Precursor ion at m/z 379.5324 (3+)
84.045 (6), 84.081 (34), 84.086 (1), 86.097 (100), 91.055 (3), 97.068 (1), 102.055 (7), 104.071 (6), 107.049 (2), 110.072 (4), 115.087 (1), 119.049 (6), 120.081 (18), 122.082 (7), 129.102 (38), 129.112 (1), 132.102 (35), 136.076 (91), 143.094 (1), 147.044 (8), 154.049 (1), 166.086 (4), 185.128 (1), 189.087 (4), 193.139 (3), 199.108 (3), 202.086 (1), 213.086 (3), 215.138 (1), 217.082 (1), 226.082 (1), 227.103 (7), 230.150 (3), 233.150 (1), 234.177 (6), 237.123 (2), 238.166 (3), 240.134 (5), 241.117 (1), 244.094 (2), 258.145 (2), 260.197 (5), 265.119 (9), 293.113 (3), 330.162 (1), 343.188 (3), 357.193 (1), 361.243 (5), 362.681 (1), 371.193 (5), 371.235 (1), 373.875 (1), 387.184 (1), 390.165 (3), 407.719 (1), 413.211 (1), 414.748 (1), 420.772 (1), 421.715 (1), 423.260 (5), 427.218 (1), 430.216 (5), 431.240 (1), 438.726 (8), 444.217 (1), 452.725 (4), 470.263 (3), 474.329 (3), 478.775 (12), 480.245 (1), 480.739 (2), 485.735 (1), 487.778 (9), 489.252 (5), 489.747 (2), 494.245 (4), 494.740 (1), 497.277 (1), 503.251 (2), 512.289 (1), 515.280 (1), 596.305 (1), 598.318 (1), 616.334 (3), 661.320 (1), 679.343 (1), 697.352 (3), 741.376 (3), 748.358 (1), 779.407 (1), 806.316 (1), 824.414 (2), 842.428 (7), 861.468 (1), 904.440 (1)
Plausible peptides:
1) KEKEPEYTL, probability 99%
Modifications: none | Molecular formula: C51H81N11O18 | Calculated monoisotopic mass: 1135.5761 Da | Precursor mass error: -0.6 ppm | From protein: Double-stranded RNA-binding protein Staufen homolog 1 (STAU1, O95793) | Position in protein: 299-307 | Protein's organism: Homo sapiens | Observed mass: 1135.575 Da | Stretches of unproven order: K1-E2, K3-E4, P5-E6
Ion assignments: 132.102 [y1], 233.150 [y2], 258.145 [b2], 515.280 [b4], 741.376 [b6], 371.193 [b6++], 904.440 [b7], 452.725 [b7++], 503.251 [b8++], 215.138 [y2-H2O], 240.134 [b2-H2O], 241.117 [b2-NH3], 497.277 [b4-H2O], 362.681 [b6-NH3++], 494.245 [b8-H2O++], 494.740 [b8-NH3++], 230.150 [a2], 199.108 [int(EP-CO)], 227.103 [int(EP)], 237.123 [int(YT-CO)], 265.119 [int(YT)], 293.113 [int(EY)], 390.165 [int(PEY)], 84.045 [imm. E-H2O], 84.081 [imm. K-NH3], 86.097 [imm. L/I], 102.055 [imm. E], 136.076 [imm. Y]

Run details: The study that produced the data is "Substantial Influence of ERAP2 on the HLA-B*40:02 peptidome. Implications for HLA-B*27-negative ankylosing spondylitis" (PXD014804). The origin of the sample is Homo sapiens. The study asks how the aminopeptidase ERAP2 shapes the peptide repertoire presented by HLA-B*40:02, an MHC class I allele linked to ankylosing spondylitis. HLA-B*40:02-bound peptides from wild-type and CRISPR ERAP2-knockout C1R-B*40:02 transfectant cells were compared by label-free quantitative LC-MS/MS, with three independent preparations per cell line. The sample: strain: HMy2.C1R transfected with HLA-B*40:02; material: B lymphoblastoid cells; extract: HLA class I-bound peptides (W6/32 immunoaffinity, acid elution). There was no protease digestion in this experiment. Instrument: Q Exactive; fragmentation: HCD.